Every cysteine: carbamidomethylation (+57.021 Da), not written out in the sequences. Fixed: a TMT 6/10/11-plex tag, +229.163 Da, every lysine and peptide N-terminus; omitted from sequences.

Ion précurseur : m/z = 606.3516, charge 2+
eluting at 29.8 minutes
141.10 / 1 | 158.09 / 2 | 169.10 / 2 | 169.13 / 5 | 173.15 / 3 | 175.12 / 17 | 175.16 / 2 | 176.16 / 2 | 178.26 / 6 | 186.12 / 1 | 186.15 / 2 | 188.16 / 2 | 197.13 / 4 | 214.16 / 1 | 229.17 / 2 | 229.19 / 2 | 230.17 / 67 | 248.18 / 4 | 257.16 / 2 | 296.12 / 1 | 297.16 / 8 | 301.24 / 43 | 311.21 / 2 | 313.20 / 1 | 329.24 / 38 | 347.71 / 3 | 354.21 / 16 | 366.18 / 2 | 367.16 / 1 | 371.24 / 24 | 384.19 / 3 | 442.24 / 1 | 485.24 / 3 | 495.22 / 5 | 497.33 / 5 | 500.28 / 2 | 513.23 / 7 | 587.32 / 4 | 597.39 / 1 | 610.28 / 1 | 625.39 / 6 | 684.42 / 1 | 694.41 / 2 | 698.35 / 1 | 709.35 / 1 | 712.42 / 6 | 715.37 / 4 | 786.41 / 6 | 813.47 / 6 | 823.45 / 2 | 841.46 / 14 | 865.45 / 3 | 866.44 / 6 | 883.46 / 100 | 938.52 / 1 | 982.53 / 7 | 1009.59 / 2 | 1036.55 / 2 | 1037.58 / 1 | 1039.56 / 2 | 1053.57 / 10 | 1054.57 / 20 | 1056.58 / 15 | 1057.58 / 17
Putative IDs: {"VPAQSEPVR": "99%"}
PTMs: only the fixed ones
Mass error: +1.1 ppm
Matched intensity: 78%
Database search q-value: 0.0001
Measured neutral mass: 1210.689 Da
Stretches of unproven order: none
Peak identities: 141.10 int(PA-CO), 158.09 y1-NH3, 169.10 int(PA), 169.13 int(PV-CO), 175.12 y1, 197.13 int(PV), 230.17 tag ion, 257.16 y2-NH3, 297.16 int(PAQ), 301.24 a1, 329.24 b1, 354.21 y3-NH3, 371.24 y3, 384.19 int(PAQS), 442.24 y8²⁺, 497.33 b3, 500.28 y4, 513.23 int(PAQSE), 587.32 y5, 597.39 a4, 610.28 int(PAQSEP), 625.39 b4, 684.42 a5, 694.41 b5-H2O, 698.35 y6-NH3, 712.42 b5, 715.37 y6, 786.41 y7, 813.47 a6, 823.45 b6-H2O, 841.46 b6, 865.45 y8-H2O, 866.44 y8-NH3, 883.46 y8, 938.52 b7, 1009.59 a8, 1037.58 b8

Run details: Source species: Cricetulus griseus. Recorded for this sample: tmt channels: CHO-K1-IgG cells, CHL-YN-IgG cells, lung tissue (triplicates); fraction: 24. Proteins were cut into peptides with trypsin. How were the spectra acquired? On Orbitrap Fusion Lumos, using HCD.